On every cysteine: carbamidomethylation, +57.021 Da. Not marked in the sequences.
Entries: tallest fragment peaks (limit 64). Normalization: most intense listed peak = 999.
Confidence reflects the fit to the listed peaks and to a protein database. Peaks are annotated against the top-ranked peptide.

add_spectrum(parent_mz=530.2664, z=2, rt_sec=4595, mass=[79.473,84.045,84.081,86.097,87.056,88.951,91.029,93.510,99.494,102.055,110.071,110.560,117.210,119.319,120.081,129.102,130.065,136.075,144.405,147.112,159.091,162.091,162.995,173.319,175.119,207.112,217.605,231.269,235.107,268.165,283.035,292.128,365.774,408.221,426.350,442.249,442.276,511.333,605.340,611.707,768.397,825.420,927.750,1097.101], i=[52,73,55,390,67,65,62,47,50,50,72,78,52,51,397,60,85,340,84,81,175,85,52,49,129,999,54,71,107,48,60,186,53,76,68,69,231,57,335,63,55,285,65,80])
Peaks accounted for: 175.119 y1, 442.276 y4, 605.340 y5, 768.397 y6, 825.420 y7, 235.107 b2, 292.128 b3, 207.112 a2, 268.165 internal GPL, 86.097 L/I immonium, 120.081 F immonium, 136.075 Y immonium
Best match: SFGYYGPLR 99%
Chemical formula: C51H70N12O13
Error: -0.3 ppm
Matched intensity: 62%
Bond coverage: 5 of 8
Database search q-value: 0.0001
Source protein: Serine/arginine-rich splicing factor 3 (SRSF3, A0A671TPA4)
Location: 77-85
Neutral mass: 1058.518 Da
Order not fixed by the main ion series: S1-F2, G6-L8

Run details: Organism: Sparus aurata. Recorded for this sample: material: liver; trial: overcrowding; time: 54 days. Proteolysis: trypsin. MS instrument: Q Exactive.